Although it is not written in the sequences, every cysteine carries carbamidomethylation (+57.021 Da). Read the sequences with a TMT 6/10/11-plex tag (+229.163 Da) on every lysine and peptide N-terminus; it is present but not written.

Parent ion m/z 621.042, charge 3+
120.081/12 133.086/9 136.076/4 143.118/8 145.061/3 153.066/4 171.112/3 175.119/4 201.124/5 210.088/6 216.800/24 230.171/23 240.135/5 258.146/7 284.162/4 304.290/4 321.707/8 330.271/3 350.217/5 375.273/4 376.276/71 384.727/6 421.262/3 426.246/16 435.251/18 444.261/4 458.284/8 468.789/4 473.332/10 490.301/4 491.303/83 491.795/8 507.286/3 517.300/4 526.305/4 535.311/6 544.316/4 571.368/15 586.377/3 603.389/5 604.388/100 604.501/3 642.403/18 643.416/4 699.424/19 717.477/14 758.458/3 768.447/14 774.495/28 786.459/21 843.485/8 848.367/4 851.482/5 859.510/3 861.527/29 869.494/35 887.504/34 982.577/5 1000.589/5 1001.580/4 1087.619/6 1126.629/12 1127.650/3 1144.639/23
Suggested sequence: IDLAGSTLSGILDK (0.99)
Mods: only the fixed ones
Chemical formula: C77[13C]8H147N17[15N]2O26
Calculated monoisotopic mass: 1860.0974 Da
Bonds covered: 12 of 13
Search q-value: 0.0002
Protein's organism: Rattus norvegicus
Residues the ladder does not order: I1-D2
Annotation: 143.118 GI-CO internal, 145.061 GS internal, 171.112 GI internal, 201.124 LS internal, 230.171 cleaved tag, 240.135 LSG-H2O internal, 258.146 LSG internal, 376.276 y1, 458.284 b2, 491.303 y2, 571.368 b3, 586.377 y3-H2O, 604.388 y3, 642.403 b4, 699.424 b5, 717.477 y4, 758.458 a6, 768.447 b6-H2O, 774.495 y5, 786.459 b6, 859.510 a7, 861.527 y6, 869.494 b7-H2O, 887.504 b7, 982.577 b8-H2O, 1000.589 b8, 1087.619 b9, 1126.629 b10-H2O, 1144.639 b10

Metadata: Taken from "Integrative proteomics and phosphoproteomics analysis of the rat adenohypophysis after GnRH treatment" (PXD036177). Sample: Rattus norvegicus. Proteins were cut into peptides with trypsin. The spectra come from Q Exactive HF, and fragmentation was by HCD.